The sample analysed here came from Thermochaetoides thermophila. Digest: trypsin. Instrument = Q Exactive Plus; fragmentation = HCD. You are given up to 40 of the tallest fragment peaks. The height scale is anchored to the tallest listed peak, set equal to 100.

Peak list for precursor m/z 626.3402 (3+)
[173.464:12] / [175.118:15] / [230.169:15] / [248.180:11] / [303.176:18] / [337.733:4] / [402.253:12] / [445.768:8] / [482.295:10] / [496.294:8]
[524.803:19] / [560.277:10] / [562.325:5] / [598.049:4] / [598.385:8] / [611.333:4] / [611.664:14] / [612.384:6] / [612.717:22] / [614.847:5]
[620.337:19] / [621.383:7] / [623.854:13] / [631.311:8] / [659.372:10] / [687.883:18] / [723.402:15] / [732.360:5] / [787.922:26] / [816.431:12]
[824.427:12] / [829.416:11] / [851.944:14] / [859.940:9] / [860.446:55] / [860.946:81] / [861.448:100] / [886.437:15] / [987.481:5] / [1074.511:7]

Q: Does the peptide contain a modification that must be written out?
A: Yes, the peptide has a TMT 6/10/11-plex tag on the N-terminus and a TMT 6/10/11-plex tag on K2.

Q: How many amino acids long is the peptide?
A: A total of 15 residues.

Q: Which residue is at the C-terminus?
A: R (arginine).

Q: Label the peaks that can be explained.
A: 175.118 y1 +R, 303.176 y3 +GA, 560.277 y6 +GAE, 631.311 y7 +A, 732.360 y8 +T, 829.416 y9 +P, 886.437 y10 +G, 987.481 y11 +T, 1074.511 y12 +S, 337.733 b2^2 +(tmt)-SK(tmt), 402.253 b3^2 +E, 445.768 b4^2 +S, 496.294 b5^2 +T, 524.803 b6^2 +G, 623.854 b8^2 +PT, 659.372 b9^2 +A, 687.883 b10^2 +G, 723.402 b11^2 +A, 787.922 b12^2 +E, 816.431 b13^2 +G, 851.944 b14^2 +A, 614.847 b8-H2O^2, 620.337 precursor-H2O^3, 230.169 whole tag

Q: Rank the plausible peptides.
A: (tmt)-SK(tmt)ESTGPTAGAEGAR (confidence 0.99)

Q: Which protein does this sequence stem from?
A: WD40 repeat-containing protein (CTHT_0004660, G0RXX8, Chaetomium thermophilum), residues 363 to 377.

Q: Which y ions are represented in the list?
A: y1, y3, y6, y7, y8, y9, y10, y11 and y12.

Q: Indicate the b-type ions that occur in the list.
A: b2, b3, b4, b5, b6, b8, b9, b10, b11, b12, b13 and b14.

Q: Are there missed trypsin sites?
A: The count is 1, after K2.